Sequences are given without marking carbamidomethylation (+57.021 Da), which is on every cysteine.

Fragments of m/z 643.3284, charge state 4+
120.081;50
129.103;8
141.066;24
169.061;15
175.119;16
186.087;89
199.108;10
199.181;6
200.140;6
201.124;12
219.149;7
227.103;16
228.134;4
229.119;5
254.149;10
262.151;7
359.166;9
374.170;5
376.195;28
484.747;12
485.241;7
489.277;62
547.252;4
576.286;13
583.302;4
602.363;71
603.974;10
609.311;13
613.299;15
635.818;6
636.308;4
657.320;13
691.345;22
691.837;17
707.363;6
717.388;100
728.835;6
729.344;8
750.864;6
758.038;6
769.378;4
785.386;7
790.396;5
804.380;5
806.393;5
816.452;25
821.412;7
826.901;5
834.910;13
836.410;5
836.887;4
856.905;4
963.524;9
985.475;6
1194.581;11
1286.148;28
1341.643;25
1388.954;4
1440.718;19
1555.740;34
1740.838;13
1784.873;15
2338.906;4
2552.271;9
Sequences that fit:
  ANIDGFLVGGASLKPEFVDIINSR with a calcium ion in place of two protons (+37.947 Da) (unlocalised) - 0.40
Measured neutral mass: 2569.284 Da
Interpreted peaks: 120.081 is Imm-F; 169.061 is b2-17; 175.119 is y1; 186.087 is b2; 200.140 is int(NI-28); 201.124 is int(SL); 228.134 is int(NI); 229.119 is int(ID); 262.151 is y2; 359.166 is y3-17; 376.195 is y3; 489.277 is y4; 602.363 is y5; 717.388 is y6; 758.038 is y21^3; 769.378 is y13-18^2; 804.380 is b16^2; 816.452 is y7; 963.524 is y8; 1740.838 is y16

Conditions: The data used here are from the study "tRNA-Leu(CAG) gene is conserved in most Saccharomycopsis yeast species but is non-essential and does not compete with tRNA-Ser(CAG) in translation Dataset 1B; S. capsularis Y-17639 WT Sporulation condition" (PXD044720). organism=Saccharomycopsis capsularis. Cells from YM agar (25 °C, 24 days) lysed and digested with LysC/trypsin using Preomics iST kit, with or without iST fractionation; C18 nanoLC, 60 or 180 min gradient, Q Exactive DDA top-12 HCD. Conditions of this sample: strain: Y-17639; genotype: wild type; material: cells; medium: YM agar; time: 24 days; condition: sporulation. Enzyme: trypsin. Run on Q Exactive. Fragment m/z values are singly charged equivalents where a charge could be assigned, and as recorded otherwise.